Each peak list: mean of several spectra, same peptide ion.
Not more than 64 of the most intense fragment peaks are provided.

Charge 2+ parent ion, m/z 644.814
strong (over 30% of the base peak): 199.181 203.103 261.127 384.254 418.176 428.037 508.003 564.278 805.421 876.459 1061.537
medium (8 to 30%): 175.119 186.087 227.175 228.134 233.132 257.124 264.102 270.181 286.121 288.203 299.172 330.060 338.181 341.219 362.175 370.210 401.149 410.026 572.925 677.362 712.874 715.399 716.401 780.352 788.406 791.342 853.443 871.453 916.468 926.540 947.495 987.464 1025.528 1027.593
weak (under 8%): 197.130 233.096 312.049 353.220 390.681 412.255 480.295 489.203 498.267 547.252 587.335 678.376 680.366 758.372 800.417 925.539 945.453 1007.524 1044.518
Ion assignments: y2 (264.10); y4 (418.18); b3 (270.18); b9 (800.42); b10 (871.45); b12 (1025.53); y4-NH3 (401.15); b10-H2O (853.44); b12-H2O (1007.52)
Sequence: IGVLTSGGDAPGMN
Reliability: 90%
Alternative assignments: none in contention
Chemical formula: C53H89N15O20S
Monoisotopic mass: 1287.6129 Da
Share of listed intensity explained: 15%
Source protein: ATP-dependent 6-phosphofructokinase isozyme 1 (pfkA, P0A796)
Residues: 5-18
Order taken from the database: I1-V3, L4-D9, P11-G12, M13-N14

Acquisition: The sample originates from Escherichia coli. Method used for fragmentation: HCD.